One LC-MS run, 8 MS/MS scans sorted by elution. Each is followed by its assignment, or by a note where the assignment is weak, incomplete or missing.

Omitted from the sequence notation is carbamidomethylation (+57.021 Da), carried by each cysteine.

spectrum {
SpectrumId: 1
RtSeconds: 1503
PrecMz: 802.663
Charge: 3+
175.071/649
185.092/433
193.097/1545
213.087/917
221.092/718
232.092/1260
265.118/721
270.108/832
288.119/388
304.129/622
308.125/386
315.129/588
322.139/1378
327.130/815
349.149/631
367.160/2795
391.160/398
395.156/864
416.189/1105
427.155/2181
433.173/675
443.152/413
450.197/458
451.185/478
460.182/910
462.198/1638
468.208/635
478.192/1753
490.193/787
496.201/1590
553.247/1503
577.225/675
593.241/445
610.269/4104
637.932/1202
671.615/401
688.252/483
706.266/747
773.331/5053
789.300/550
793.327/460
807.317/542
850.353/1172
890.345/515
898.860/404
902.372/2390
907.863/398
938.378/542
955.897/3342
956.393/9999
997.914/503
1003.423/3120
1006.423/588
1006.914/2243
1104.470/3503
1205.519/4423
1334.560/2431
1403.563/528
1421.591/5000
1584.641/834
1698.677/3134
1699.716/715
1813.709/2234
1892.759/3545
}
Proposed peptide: SSGYTPDGGYSETTTEYGHD[-18.0106]GSR - more likely than not, 70%; SSGYTPDGGYSETTTEYGHDGS[-18.0106]R - less likely, 15%
Peaks accounted for for the leading candidate:
b2	175.071
int PD-CO	185.092
int GY-CO	193.097
int PD	213.087
int GY	221.092
b3	232.092
int YT	265.118
int PDG	270.108
int GYT-H2O	304.129
int SGY	308.125
int GYT	322.139
int PDGG	327.130
a4	367.160
b4	395.156
y4	416.189
int TEYG	451.185
a5	468.208
b5-H2O	478.192
int PDGGY	490.193
b5	496.201
y5	553.247
int PDGGYS	577.225
y6-NH3	593.241
y6	610.269
y7	773.331
y17-NH3++	898.860
y8	902.372
y18++	955.897
y19-NH3++	997.914
y9	1003.423
y19++	1006.423
y10	1104.470
y11	1205.519
y12	1334.560
b14	1403.563
y13	1421.591
y14	1584.641
y16	1698.677
y17	1813.709
y18-H2O	1892.759

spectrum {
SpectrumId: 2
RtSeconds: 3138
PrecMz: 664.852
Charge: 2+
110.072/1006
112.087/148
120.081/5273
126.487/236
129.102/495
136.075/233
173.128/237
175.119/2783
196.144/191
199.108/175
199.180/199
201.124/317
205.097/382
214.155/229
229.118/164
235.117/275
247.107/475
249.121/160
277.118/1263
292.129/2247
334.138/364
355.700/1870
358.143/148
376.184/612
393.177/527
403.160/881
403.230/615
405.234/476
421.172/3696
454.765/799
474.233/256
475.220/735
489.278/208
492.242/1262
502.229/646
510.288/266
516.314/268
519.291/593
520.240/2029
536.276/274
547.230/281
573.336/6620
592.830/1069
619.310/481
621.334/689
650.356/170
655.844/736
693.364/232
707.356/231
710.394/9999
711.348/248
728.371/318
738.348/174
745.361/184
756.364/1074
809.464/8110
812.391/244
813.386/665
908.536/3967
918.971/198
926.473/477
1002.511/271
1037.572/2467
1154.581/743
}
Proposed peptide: SGFEVVHGLLDR - almost certain, 99%
Explained intensity: 91%
Peaks accounted for:
imm. H	110.072
imm. R-NH3	112.087
imm. F	120.081
y1	175.119
int EV-CO	201.124
int GF	205.097
int EV	229.118
int FE-CO	249.121
int FE	277.118
b3	292.129
int GFE	334.138
y6++	355.700
int FEV	376.184
a4	393.177
b4-H2O	403.160
y3	403.230
y7++	405.234
b4	421.172
y8++	454.765
a5	492.242
b5-H2O	502.229
y9-H2O++	510.288
y4	516.314
y9++	519.291
b5	520.240
y5	573.336
y10++	592.830
b6	619.310
y11++	621.334
p-H2O++	655.844
y6-NH3	693.364
y6	710.394
a7	728.371
b7	756.364
y7	809.464
b8	813.386
y8	908.536
b9	926.473
y9	1037.572
b11	1154.581

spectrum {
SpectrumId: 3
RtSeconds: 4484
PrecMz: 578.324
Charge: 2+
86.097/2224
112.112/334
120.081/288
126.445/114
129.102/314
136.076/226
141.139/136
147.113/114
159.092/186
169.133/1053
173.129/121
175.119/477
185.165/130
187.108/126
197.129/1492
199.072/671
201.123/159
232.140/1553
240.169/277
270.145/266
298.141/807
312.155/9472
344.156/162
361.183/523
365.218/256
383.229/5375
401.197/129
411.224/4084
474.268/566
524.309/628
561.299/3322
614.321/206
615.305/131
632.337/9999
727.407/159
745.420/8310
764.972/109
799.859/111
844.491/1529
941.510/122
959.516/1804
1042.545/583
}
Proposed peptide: [+26.0157]-LGDVIASLEGR - more likely than not, 75%
Peaks accounted for:
imm. L/I	86.097
a1	112.112
a2	169.133
int SL-CO	173.129
y1	175.119
b2	197.129
int SL	201.123
y2	232.140
b3	312.155
y3-NH3	344.156
y3	361.183
a4	383.229
b4	411.224
y4	474.268
b5	524.309
y5	561.299
y6-H2O	614.321
y6-NH3	615.305
y6	632.337
y7-H2O	727.407
y7	745.420
y8	844.491
y9-H2O	941.510
y9	959.516

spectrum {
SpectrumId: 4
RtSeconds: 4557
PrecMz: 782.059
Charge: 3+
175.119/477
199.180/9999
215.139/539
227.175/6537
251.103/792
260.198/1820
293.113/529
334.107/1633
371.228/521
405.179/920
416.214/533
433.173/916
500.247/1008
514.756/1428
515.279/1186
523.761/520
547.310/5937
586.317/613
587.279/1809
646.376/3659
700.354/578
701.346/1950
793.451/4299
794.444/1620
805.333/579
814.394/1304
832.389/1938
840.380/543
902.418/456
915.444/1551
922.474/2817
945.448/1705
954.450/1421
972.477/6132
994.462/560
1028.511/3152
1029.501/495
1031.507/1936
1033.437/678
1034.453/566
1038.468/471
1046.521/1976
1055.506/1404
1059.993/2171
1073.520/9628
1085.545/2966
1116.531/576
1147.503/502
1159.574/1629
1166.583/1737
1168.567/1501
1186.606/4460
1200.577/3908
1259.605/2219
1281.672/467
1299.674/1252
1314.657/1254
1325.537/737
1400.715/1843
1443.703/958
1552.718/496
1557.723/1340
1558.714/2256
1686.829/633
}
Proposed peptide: ILMSDVKDEIDYEFVGTELK - almost certain, 99%
Explained intensity: 43%
Peaks accounted for:
a2	199.180
b2	227.175
y2	260.198
int MSD	334.107
y3-H2O	371.228
int MSDV	433.173
y5	547.310
y6	646.376
y7	793.451
y8	922.474
b9	1031.507
y9	1085.545
y10	1200.577
b11	1259.605
y13	1557.723
y13 isotope	1558.714

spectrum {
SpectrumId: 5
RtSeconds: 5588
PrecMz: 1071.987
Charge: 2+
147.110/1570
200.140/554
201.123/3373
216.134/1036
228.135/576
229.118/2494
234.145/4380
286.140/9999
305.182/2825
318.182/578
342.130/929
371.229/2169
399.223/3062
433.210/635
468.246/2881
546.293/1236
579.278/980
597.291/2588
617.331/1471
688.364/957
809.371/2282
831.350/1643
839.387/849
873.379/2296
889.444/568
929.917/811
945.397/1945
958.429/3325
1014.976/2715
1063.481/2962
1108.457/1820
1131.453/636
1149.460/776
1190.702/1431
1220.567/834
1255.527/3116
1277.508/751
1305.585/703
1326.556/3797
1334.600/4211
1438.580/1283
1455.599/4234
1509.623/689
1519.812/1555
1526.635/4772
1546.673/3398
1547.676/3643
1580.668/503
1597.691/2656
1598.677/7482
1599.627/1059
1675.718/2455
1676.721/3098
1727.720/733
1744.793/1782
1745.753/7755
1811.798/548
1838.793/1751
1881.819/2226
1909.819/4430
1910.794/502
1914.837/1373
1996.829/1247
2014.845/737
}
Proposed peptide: unidentified

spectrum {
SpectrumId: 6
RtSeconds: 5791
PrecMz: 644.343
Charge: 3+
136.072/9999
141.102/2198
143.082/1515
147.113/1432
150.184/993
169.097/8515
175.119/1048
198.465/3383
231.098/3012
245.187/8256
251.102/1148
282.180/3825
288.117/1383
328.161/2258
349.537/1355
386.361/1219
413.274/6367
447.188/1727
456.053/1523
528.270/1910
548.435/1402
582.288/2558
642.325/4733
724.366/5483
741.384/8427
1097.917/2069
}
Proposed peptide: AAQGVTNVVTEGIDYPALL - highly likely, 90%
Explained intensity: 68%
Peaks accounted for:
int PA-CO	141.102
b2	143.082
int PA	169.097
int TE	231.098
y2	245.187
int PAL	282.180
int TEG	288.117
b4	328.161
y4	413.274
int DYPA	447.188
b6	528.270
b7	642.325
b8-NH3	724.366
b8	741.384

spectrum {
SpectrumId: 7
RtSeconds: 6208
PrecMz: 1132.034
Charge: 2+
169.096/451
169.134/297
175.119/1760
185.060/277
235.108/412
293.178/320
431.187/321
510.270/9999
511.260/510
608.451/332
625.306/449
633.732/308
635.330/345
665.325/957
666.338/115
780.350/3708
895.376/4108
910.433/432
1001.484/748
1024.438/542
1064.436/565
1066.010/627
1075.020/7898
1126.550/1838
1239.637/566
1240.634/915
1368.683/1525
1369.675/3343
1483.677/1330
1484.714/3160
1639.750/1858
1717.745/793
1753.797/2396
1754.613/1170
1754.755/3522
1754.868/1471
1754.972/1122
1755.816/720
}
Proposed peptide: DFPAVLDDEIPSFVADTAYR plus a sodium ion in place of a proton (+21.982 Da), site not determined - about even, 40%
Peaks accounted for:
int PA	169.096
y1	175.119
a2	235.108
b4	431.187
y4	510.270
y5	625.306
b7	780.350
b8	895.376
b9	1024.438
y19-NH3++	1066.010
y10	1126.550
y11	1239.637
y12	1368.683
y13	1483.677
b16	1753.797

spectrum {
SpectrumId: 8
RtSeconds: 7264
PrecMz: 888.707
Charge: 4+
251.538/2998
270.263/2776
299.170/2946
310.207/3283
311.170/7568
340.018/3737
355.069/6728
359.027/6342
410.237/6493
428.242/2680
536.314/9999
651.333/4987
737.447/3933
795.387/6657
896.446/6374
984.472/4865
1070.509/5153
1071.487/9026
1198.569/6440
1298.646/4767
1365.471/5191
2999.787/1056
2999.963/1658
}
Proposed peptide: IQSVPLVIGQFMEAIDQNTGIVQSSTGSN[+0.9840]YVVR - highly likely, 90%
Explained intensity: 58%
Peaks accounted for:
int IGQ	299.170
int VPL	310.207
b3-H2O	311.170
b4-H2O	410.237
b4	428.242
y4	536.314
y5	651.333
b7	737.447
y7	795.387
y8	896.446
y10	1070.509
y11	1198.569

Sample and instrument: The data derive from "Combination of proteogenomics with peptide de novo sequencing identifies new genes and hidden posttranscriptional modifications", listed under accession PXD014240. Species sampled: Sordaria macrospora. Recorded for this sample: strain: R19027 (wild type); genotype: wild type; genome: PRJNA391581; material: mycelium; time: 7 days; medium: BMM liquid medium; method: trypsin digestion, pH 8. The peptides result from digestion with trypsin.